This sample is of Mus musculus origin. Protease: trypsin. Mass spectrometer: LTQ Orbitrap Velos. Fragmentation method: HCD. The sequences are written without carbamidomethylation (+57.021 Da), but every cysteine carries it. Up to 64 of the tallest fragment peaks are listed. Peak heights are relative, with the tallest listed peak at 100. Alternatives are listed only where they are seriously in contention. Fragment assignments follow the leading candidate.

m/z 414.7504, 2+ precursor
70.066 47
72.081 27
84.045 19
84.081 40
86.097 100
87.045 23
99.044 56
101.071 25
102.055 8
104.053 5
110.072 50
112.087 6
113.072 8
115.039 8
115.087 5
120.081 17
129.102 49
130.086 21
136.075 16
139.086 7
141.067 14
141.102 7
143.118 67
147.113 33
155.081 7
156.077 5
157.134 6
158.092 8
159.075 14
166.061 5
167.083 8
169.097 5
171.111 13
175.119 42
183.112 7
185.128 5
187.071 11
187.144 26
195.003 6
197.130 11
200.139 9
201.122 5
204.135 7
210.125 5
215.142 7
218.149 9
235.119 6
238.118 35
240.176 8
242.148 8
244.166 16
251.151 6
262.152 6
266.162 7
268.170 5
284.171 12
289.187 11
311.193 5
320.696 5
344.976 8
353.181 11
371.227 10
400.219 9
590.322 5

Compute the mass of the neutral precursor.
Evaluating 2 × (m/z − 1.00728) gives 827.486 Da.

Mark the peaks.
- y1, 147.113
- y2, 218.149
- y3, 289.187
- b2, 171.111
- y1-18, 129.102
- y1-17, 130.086
- y2-18, 200.139
- y2-17, 201.122
- y4-17, 400.219
- a2, 143.118
- imm Q-17, 84.045
- imm K-17, 84.081
- imm L/I, 86.097
- imm Q, 101.071

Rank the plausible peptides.
GLQIQAAK
Confidence: very likely

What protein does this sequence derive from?
Actin-related protein 10 (Actr10, Q9QZB7), residues 223 to 230.

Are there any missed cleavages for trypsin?
There are none.